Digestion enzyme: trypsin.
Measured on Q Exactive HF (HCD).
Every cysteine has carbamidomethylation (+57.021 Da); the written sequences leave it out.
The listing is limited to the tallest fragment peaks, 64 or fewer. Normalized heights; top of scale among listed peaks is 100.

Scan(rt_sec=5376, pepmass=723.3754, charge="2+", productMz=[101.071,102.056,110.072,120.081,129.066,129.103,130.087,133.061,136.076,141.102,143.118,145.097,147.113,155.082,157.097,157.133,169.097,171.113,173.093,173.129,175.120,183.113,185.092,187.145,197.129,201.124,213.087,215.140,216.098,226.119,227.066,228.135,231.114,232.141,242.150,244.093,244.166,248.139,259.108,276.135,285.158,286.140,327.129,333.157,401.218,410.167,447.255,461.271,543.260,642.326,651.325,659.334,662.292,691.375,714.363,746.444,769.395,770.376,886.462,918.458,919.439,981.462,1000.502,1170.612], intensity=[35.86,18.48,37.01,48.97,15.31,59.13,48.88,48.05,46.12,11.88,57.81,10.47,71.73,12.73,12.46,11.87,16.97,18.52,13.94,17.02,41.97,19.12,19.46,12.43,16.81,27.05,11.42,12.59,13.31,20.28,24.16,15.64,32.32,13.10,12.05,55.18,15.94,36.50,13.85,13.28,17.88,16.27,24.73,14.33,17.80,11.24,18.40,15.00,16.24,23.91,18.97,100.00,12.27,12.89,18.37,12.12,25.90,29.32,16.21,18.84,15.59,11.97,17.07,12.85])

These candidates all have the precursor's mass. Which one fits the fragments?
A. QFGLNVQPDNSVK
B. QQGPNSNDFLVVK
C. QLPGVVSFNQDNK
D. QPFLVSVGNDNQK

Answer: A

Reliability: 99%
Annotation:
101.071  a1+
120.081  imm. F
129.103  y1-H2O+
130.087  y1-NH3+
147.113  y1+
248.139  a2+
259.108  b2-NH3+
276.135  b2+
285.158  internal-GLN
327.129  internal-PDN
333.157  b3+
447.255  y4+
543.260  b5-NH3+
642.326  b6-NH3+
659.334  y6+
714.363  precursor-H2O++
769.395  b7-H2O+
770.376  b7-NH3+
886.462  y8+
1000.502  y9+
1170.612  y11+